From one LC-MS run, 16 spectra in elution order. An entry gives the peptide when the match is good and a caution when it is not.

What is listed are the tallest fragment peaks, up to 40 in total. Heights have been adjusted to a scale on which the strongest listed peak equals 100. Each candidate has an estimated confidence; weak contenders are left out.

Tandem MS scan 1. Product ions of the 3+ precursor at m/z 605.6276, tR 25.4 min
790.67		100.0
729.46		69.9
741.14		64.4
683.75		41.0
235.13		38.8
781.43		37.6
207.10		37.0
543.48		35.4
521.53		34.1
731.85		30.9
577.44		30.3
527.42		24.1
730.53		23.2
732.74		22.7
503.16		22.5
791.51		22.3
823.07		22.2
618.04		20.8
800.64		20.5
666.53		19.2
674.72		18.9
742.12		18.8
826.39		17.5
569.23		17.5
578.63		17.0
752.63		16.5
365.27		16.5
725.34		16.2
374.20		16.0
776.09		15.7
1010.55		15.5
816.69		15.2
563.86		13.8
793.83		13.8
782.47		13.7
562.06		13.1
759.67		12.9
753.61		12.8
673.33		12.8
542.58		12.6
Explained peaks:
| m/z | ion |
|---|---|
| 207.10 | a2 |
| 235.13 | b2 |
| 365.27 | y6(2+) |
| 374.20 | y3 |
| 503.16 | y4 |
| 683.75 | y12(2+) |
| 729.46 | y6 |
| 730.53 | y6 iso1 |
| 741.14 | y13(2+) |
| 790.67 | y14(2+) |
| 826.39 | y15(2+) |
| 1010.55 | y9 |
Putative IDs:
1) YAVDLN[Deamidated]KGHSPEEAQR - 90%

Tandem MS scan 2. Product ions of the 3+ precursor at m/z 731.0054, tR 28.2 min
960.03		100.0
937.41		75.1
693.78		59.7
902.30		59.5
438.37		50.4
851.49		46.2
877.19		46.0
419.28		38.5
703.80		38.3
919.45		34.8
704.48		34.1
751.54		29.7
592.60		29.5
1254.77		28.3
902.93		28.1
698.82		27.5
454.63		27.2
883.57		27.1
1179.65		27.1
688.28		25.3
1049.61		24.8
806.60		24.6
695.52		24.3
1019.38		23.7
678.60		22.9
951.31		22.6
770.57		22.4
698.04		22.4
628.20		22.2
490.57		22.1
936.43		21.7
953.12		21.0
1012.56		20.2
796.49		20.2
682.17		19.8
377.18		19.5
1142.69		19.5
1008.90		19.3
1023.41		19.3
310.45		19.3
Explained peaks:
| m/z | ion |
|---|---|
| 310.45 | y2 |
| 419.28 | y10(3+) |
| 438.37 | y3 |
| 628.20 | y10(2+) or b16(3+) |
| 693.78 | y17(3+) |
| 751.54 | y6-H2O |
| 851.49 | y14(2+) |
| 877.19 | b15(2+) |
| 883.57 | y7 |
| 902.30 | y15(2+) |
| 919.45 | b8-H2O |
| 937.41 | b8 |
| 1012.56 | y8 |
| 1023.41 | b17(2+) |
| 1179.65 | b10 |
| 1254.77 | y10 |
Putative IDs:
1) LC[Carbamidomethyl]N[Deamidated]THNPVIEENSEDKYK - 35%
2) LC[Carbamidomethyl]NTHN[Deamidated]PVIEENSEDKYK - 15%
3) LC[Carbamidomethyl]NTHNPVIEENSEDKYK selected as M+1 - 15%
4) LC[Carbamidomethyl]NTHNPVIEEN[Deamidated]SEDKYK - 5%
5) none of these - 30%

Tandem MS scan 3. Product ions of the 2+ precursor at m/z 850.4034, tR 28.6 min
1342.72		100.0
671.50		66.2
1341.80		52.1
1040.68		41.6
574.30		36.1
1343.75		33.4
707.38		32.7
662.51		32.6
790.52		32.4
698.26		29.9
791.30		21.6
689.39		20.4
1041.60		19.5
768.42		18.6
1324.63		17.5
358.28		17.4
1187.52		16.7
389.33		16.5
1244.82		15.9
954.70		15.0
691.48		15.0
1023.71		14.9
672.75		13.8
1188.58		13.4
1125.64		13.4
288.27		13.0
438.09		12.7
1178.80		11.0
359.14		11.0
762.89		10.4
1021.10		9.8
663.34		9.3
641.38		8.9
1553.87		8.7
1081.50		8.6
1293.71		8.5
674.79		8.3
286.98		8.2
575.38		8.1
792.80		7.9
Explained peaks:
| m/z | ion |
|---|---|
| 358.28 | b4 |
| 389.33 | y3 |
| 575.38 | y5 |
| 641.38 | b7-H2O |
| 707.38 | y13(2+) |
| 954.70 | y8 |
| 1041.60 | y9 |
| 1125.64 | b11 |
| 1293.71 | b13-H2O |
| 1324.63 | y12-H2O |
| 1342.72 | y12 |
| 1343.75 | y12 iso1 |
| 1553.87 | b15 |
Putative IDs:
1) TGQAPGFSYTDAN[Deamidated]KNK - 60%
2) TGQAPGFSYTDANKNK selected as M+1 - 20%
3) TGQAPGFSYTDANKN[Deamidated]K - 15%

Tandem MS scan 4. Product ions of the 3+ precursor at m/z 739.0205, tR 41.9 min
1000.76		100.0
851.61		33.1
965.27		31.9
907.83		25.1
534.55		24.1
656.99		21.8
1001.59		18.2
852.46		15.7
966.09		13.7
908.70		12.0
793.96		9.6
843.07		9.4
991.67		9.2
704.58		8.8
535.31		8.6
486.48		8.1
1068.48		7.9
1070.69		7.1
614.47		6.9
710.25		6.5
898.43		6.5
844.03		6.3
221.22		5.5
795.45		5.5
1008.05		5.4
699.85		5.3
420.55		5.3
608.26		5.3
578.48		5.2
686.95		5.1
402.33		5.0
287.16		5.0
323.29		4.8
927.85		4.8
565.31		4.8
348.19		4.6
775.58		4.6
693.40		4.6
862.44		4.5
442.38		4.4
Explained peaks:
| m/z | ion |
|---|---|
| 287.16 | b3 |
| 486.48 | y8(2+) |
| 534.55 | y9(2+) |
| 565.31 | b10-H2O(2+) |
| 608.26 | y10(2+) |
| 656.99 | y11(2+) |
| 793.96 | y13(2+) |
| 851.61 | y14(2+) |
| 907.83 | y15(2+) |
| 965.27 | y16(2+) |
| 991.67 | y17-H2O(2+) |
| 1000.76 | y17(2+) |
| 1068.48 | y9 |
Putative IDs:
1) SQANLDNC[Carbamidomethyl]PFPN[Deamidated]QPDLQKK - 40%
2) SQANLDNC[Carbamidomethyl]PFPNQ[Deamidated]PDLQKK - 25%
3) SQANLDNC[Carbamidomethyl]PFPNQPDLQ[Deamidated]KK - 15%
4) none of these - 20%
Same sequence; the site is what is uncertain.

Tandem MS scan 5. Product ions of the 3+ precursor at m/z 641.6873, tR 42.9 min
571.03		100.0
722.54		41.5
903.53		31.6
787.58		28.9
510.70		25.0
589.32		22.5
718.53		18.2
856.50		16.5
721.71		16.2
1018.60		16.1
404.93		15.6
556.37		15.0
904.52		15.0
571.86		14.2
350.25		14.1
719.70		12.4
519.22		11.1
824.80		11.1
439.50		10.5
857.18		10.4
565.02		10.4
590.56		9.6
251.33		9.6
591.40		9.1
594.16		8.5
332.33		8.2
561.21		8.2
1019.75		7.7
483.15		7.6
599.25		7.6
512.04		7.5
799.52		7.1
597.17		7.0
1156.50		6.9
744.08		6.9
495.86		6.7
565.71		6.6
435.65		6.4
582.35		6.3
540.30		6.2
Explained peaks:
| m/z | ion |
|---|---|
| 332.33 | b3-H2O |
| 350.25 | b3 |
| 510.70 | b8(2+) |
| 571.03 | y14(3+) |
| 589.32 | y5 |
| 718.53 | y6 or b12(2+) |
| 787.58 | y13(2+) |
| 903.53 | y8 |
| 904.52 | y8 iso1 |
| 1018.60 | y9 |
| 1019.75 | y9 iso1 |
Putative IDs:
1) LVHLQKWN[Deamidated]GQETTLVR - 80%
2) LVHLQKWNGQ[Deamidated]ETTLVR - 5%
Same sequence; the site is what is uncertain.

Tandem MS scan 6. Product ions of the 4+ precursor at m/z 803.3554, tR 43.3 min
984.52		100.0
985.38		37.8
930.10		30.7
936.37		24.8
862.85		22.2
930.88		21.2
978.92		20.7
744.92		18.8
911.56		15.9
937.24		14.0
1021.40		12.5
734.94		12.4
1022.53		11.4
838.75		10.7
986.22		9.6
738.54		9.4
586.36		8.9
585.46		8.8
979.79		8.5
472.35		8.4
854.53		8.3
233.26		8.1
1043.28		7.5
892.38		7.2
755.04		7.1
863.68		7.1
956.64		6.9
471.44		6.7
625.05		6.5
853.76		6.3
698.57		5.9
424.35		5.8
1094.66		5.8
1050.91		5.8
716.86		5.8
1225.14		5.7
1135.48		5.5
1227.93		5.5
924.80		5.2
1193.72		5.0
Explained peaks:
| m/z | ion |
|---|---|
| 233.26 | a2 |
| 424.35 | b3 |
| 472.35 | y4-H2O |
| 734.94 | b13-H2O(2+) |
| 838.75 | y21(3+) |
| 862.85 | y14(2+) |
| 930.10 | y24(3+) |
| 936.37 | y15(2+) |
| 984.52 | y25(3+) or y16-H2O(2+) |
| 1050.91 | y17(2+) |
Putative IDs:
1) FIYGGC[Carbamidomethyl]QGNNNNFQSEN[Deamidated]VC[Carbamidomethyl]KDIC[Carbamidomethyl]SQKK - 25%
2) FIYGGC[Carbamidomethyl]QGNNNNFQSENVC[Carbamidomethyl]KDIC[Carbamidomethyl]SQ[Deamidated]KK - 25%
3) FIYGGC[Carbamidomethyl]QGNNNNFQ[Deamidated]SENVC[Carbamidomethyl]KDIC[Carbamidomethyl]SQKK - 20%
4) none of these - 30%
Same sequence; the site is what is uncertain.

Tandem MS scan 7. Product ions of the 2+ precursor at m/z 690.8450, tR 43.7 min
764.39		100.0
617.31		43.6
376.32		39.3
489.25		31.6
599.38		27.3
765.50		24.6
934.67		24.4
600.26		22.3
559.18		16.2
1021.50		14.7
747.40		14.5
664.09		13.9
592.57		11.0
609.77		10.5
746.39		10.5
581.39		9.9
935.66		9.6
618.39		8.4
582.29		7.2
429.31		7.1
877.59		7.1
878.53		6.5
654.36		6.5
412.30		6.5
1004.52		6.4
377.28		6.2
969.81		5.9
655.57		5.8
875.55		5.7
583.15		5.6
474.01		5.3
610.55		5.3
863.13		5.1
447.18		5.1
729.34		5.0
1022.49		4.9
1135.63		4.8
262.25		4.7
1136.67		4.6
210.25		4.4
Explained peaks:
| m/z | ion |
|---|---|
| 262.25 | y2 |
| 376.32 | y3 |
| 377.28 | y3 iso1 |
| 429.31 | b5-H2O |
| 447.18 | b5 |
| 489.25 | y4 |
| 599.38 | b7-H2O or y5-H2O |
| 609.77 | y11-H2O(2+) |
| 617.31 | y5 or b7 |
| 746.39 | b8-H2O or y6-H2O |
| 747.40 | b8-NH3 or y6-NH3 |
| 764.39 | y6 |
| 765.50 | y6 iso1 |
| 875.55 | b9-NH3 |
| 877.59 | y7 |
| 934.67 | y8 |
| 935.66 | y8 iso1 |
| 1004.52 | y9-NH3 |
| 1021.50 | y9 |
| 1022.49 | y9 iso1 |
| 1135.63 | y10 |
Putative IDs:
1) GSTNSGIFQINSR - 99%

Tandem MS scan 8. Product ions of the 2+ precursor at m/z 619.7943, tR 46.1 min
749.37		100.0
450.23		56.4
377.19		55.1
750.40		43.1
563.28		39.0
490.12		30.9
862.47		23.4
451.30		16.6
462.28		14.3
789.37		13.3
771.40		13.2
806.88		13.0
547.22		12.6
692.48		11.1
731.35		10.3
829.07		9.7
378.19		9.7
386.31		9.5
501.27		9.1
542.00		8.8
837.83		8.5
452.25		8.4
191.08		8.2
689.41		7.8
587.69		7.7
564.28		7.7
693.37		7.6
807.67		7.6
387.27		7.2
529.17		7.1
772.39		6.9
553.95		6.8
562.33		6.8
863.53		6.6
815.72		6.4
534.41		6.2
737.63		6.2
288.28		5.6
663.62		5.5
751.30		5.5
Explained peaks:
| m/z | ion |
|---|---|
| 377.19 | b3 |
| 378.19 | b3 iso1 |
| 450.23 | y4 |
| 451.30 | y4 iso1 |
| 462.28 | a4 |
| 490.12 | b4 |
| 529.17 | b5-H2O |
| 547.22 | b5 |
| 563.28 | y5 |
| 564.28 | y5 iso1 |
| 692.48 | y6 |
| 731.35 | y7-H2O |
| 749.37 | y7 |
| 750.40 | y7 iso1 |
| 771.40 | b7-H2O |
| 789.37 | b7 |
| 862.47 | y8 |
| 863.53 | y8 iso1 |
Putative IDs:
1) TGW[Dioxidation]IGELGAM[Oxidation]R - 80%
2) none of these - 20%

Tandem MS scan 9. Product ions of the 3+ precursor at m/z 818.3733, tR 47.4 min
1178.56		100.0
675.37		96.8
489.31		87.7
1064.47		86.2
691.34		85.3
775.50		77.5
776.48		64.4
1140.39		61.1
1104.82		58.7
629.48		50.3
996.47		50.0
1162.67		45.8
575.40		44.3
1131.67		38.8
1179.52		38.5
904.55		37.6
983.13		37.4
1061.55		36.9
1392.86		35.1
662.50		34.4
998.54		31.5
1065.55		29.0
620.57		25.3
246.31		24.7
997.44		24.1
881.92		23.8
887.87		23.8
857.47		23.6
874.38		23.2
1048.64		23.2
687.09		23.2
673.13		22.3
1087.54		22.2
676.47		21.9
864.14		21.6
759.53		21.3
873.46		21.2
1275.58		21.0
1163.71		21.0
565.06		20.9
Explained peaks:
| m/z | ion |
|---|---|
| 246.31 | y2 |
| 489.31 | b5 |
| 575.40 | y5 |
| 629.48 | b11-H2O(2+) |
| 662.50 | y6 |
| 691.34 | b6 |
| 759.53 | y7-NH3 |
| 775.50 | b13(2+) |
| 776.48 | y7 |
| 857.47 | b8-H2O |
| 881.92 | y15(2+) |
| 887.87 | b15-H2O(2+) or b15-NH3(2+) |
| 904.55 | y8 |
| 983.13 | y16(2+) |
| 1061.55 | b9 |
| 1064.47 | y9 |
| 1065.55 | y9 iso1 |
| 1104.82 | b19(2+) |
| 1140.39 | b20(2+) |
| 1162.67 | b10 |
| 1163.71 | b10 iso1 |
| 1178.56 | y10 |
| 1179.52 | y10 iso1 |
| 1275.58 | b11 |
| 1392.86 | y12 |
Putative IDs:
1) RGM[Oxidation]GAW[Oxidation]PSWTLNC[Carbamidomethyl]QNSDTLAR - 65%
2) RGM[Oxidation]GAWPSW[Oxidation]TLNC[Carbamidomethyl]QNSDTLAR - 5%
3) none of these - 30%
Same sequence; the site is what is uncertain.

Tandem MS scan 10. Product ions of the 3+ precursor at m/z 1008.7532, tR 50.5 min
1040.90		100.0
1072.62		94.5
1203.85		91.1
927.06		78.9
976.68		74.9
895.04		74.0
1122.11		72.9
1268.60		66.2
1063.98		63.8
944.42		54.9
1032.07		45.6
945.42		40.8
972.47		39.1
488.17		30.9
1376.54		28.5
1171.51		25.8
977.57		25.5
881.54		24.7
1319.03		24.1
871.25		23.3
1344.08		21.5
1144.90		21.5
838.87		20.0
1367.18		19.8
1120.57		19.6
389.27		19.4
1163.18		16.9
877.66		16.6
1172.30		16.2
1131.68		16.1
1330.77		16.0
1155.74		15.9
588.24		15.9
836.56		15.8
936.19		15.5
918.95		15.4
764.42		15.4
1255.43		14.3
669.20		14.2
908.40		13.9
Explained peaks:
| m/z | ion |
|---|---|
| 389.27 | b3 |
| 764.42 | b6-H2O |
| 881.54 | b7 |
| 927.06 | y14(2+) |
| 972.47 | y7 |
| 1072.62 | y16(2+) |
| 1122.11 | y17(2+) |
| 1155.74 | b9-NH3 |
| 1203.85 | y18(2+) |
| 1319.03 | y20(2+) |
| 1344.08 | b21(2+) |
| 1367.18 | y21-H2O(2+) |
| 1376.54 | y21(2+) |
Putative IDs:
1) IC[Carbamidomethyl]DTEYVQYPNYC[Carbamidomethyl]AFKSQQC[Carbamidomethyl]MM[Dioxidation]R - 25%
2) IC[Carbamidomethyl]DTEYVQYPNYC[Carbamidomethyl]AFKSQQC[Carbamidomethyl]M[Dioxidation]MR - 15%
3) none of these - 60%
Same sequence; the site is what is uncertain.

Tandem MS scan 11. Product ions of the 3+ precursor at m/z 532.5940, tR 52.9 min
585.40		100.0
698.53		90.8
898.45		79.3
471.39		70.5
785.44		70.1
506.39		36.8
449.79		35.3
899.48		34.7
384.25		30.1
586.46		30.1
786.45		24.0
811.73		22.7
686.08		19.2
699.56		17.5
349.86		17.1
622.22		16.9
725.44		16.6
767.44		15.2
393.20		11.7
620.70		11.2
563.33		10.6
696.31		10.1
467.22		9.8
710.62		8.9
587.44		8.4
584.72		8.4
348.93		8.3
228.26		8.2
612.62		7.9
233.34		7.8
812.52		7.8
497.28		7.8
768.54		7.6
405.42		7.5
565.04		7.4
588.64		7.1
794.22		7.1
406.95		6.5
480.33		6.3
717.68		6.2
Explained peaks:
| m/z | ion |
|---|---|
| 349.86 | y6(2+) |
| 384.25 | b7-H2O(2+) |
| 393.20 | b7(2+) |
| 449.79 | b8(2+) |
| 467.22 | b4 |
| 471.39 | y4 |
| 497.28 | b9-H2O(2+) |
| 506.39 | b9(2+) |
| 563.33 | b10(2+) |
| 585.40 | y5 |
| 586.46 | y5 iso1 |
| 696.31 | b6-H2O |
| 698.53 | y6 |
| 699.56 | y6 iso1 |
| 725.44 | b13(2+) |
| 767.44 | b7-H2O |
| 768.54 | b7-H2O iso1 |
| 785.44 | b7 |
| 786.45 | b7 iso1 |
| 811.73 | y7 |
| 898.45 | b8 |
| 899.48 | b8 iso1 |
Putative IDs:
1) C[Pyro-carbamidomethyl]HVSC[Carbamidomethyl]SALLNPNLK - 35%
2) none of these - 65%

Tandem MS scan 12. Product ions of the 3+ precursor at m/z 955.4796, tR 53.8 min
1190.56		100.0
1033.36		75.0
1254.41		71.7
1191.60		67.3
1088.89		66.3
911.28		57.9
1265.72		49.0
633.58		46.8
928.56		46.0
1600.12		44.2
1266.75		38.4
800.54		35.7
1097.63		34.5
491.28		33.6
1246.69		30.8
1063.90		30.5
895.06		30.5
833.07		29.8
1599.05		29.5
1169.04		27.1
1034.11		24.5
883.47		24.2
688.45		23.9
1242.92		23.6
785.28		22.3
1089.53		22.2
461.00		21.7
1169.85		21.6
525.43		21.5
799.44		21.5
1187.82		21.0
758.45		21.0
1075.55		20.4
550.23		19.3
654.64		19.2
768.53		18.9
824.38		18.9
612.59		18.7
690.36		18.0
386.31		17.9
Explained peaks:
| m/z | ion |
|---|---|
| 386.31 | y3-H2O |
| 491.28 | y4 |
| 633.58 | y11(2+) |
| 799.44 | b7 |
| 800.54 | b14(2+) |
| 928.56 | b8-H2O |
| 1097.63 | y19(2+) |
| 1169.04 | y10 |
| 1169.85 | y10 iso1 |
| 1187.82 | b21(2+) |
| 1190.56 | y20(2+) |
| 1265.72 | y11 |
| 1266.75 | y11 iso1 |
| 1600.12 | b14 |
Putative IDs:
1) GSLVQWQFPSKPN[Deamidated]EPPQQQPVSEQK - 55%
2) GSLVQWQFPSKPNEPPQQ[Deamidated]QPVSEQK - 5%
3) GSLVQWQFPSKPNEPPQQQPVSEQ[Deamidated]K - 5%
4) GSLVQWQFPSKPNEPPQQQ[Deamidated]PVSEQK - 5%
5) none of these - 30%
Same sequence; the site is what is uncertain.

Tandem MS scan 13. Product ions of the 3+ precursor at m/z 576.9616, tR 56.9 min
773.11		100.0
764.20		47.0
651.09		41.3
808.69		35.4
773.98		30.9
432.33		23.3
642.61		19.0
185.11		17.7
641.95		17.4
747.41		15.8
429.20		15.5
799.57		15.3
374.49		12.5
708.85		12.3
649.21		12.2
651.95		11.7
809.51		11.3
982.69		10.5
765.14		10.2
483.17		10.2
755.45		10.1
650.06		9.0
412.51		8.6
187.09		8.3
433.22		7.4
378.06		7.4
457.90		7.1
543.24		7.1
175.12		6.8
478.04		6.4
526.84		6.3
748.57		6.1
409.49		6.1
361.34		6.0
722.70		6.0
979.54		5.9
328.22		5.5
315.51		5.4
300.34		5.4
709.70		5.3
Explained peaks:
| m/z | ion |
|---|---|
| 175.12 | y1 |
| 185.11 | b2 |
| 361.34 | y2 |
| 374.49 | y5(2+) |
| 429.20 | b4 |
| 432.33 | y3 |
| 433.22 | y3 iso1 |
| 483.17 | b10-H2O(2+) or b10-NH3(2+) |
| 543.24 | y4-H2O |
| 641.95 | y11-H2O(2+) |
| 649.21 | b12(2+) |
| 651.09 | y11(2+) |
| 708.85 | y12(2+) |
| 747.41 | y5 |
| 748.57 | y5 iso1 |
| 764.20 | y13-H2O(2+) |
| 773.11 | y13(2+) |
| 799.57 | y14-H2O(2+) |
| 808.69 | y14(2+) |
| 982.69 | b10 |
Putative IDs:
1) IAQ[Deamidated]DPKGLGTWEAWR - 90%

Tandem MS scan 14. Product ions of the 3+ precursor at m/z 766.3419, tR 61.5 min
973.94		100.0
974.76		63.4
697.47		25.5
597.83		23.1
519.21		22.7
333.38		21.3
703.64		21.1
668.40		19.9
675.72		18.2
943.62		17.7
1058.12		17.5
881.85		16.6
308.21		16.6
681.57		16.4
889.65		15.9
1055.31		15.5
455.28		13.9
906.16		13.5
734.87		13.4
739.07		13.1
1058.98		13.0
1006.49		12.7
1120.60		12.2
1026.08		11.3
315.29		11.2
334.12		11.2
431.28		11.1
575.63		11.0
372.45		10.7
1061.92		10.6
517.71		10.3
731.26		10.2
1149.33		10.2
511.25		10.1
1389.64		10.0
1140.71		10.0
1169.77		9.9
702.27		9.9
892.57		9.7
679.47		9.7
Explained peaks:
| m/z | ion |
|---|---|
| 881.85 | y15(2+) |
| 1006.49 | b9 |
| 1061.92 | b19(2+) |
| 1120.60 | y19(2+) |
Putative IDs:
1) GM[Dioxidation]GAWPSWTLNC[Carbamidomethyl]QNSDTLAR - 20%
2) GMGAW[Dioxidation]PSWTLNC[Carbamidomethyl]QNSDTLAR - 15%
3) none of these - 65%
Same sequence; the site is what is uncertain.

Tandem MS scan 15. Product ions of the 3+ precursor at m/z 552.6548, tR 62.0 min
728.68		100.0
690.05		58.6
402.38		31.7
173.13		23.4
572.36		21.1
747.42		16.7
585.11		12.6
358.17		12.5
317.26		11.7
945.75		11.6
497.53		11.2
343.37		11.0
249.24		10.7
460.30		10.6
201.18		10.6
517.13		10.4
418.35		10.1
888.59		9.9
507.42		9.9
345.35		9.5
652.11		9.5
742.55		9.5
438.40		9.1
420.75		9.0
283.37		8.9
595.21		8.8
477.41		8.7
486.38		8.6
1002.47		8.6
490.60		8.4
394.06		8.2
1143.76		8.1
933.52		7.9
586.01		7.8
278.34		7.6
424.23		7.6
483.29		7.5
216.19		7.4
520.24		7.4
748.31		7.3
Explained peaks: no assignments
Putative IDs: unknown

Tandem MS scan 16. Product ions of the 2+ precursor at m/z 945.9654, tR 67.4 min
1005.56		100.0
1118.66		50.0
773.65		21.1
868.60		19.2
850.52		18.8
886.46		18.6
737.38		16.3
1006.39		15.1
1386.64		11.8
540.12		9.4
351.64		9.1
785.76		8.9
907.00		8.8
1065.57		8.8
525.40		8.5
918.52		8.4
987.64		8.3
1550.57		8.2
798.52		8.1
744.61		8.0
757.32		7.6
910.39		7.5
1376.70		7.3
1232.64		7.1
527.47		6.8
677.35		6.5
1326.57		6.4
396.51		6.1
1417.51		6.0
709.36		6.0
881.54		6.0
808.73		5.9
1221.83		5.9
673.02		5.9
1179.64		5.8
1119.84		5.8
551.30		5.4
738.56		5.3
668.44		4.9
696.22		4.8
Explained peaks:
| m/z | ion |
|---|---|
| 709.36 | y5 |
| 773.65 | b8 |
| 868.60 | b9-H2O |
| 886.46 | b9 |
| 987.64 | y9-H2O |
| 1005.56 | y9 |
| 1006.39 | y9 iso1 |
| 1118.66 | y10 |
| 1119.84 | y10 iso1 |
Putative IDs:
1) ASLTTDALLGPAAW[Dioxidation]DNSR - 30%
2) none of these - 70%

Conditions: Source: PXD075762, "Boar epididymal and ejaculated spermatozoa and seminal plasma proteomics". The analysed material came from Sus scrofa domesticus. Sample conditions: strain: Pietrain; material: epididymal spermatozoa; health: mature fertile; fraction: gel band 18; extract: SDS extraction, SDS-PAGE in-gel tryptic digest. Protease used: trypsin. Which instrument and fragmentation? LTQ Orbitrap Velos and CID. Fragment masses are of low resolution, good to about 0.5 m/z.